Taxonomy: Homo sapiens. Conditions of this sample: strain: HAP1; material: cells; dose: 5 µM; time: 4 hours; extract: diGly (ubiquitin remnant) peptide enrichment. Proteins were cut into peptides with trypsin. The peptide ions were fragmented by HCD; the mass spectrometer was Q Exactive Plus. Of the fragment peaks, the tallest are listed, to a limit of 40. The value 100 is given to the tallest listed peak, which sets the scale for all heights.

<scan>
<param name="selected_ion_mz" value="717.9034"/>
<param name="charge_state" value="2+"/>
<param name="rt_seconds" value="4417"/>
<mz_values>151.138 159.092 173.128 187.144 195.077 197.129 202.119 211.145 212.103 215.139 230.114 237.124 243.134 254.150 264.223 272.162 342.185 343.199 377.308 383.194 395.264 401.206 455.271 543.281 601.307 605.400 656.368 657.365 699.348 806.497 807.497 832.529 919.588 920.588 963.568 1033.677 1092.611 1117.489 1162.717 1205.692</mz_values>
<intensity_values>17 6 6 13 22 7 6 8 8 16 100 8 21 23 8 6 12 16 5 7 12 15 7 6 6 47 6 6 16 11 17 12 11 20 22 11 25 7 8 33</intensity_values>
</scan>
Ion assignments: 151.14 (y1); 202.12 (a2); 211.15 (internal LP); 212.10 (b2-H2O); 215.14 (internal LE-CO); 230.11 (b2); 243.13 (internal LE); 264.22 (y2); 342.19 (internal PLM); 343.20 (b3); 395.26 (y3); 455.27 (internal LPLM); 605.40 (y5); 832.53 (y7); 963.57 (y8); 1092.61 (y9); 1205.69 (y10)
Putative peptide: TQLEMNLPLMIK(+4) (confidence 0.99)
Molecular formula: C63H107[2H]4N15O18S2
Calculated mass: 1433.7924 Da
Precursor error: -0.1 ppm
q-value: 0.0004
From protein: Nesprin-2 (SYNE2, Q8WXH0)
Residues: 665-676
Species: Homo sapiens
Residues the ladder does not order: T1-Q2, N6-L7, P8-L9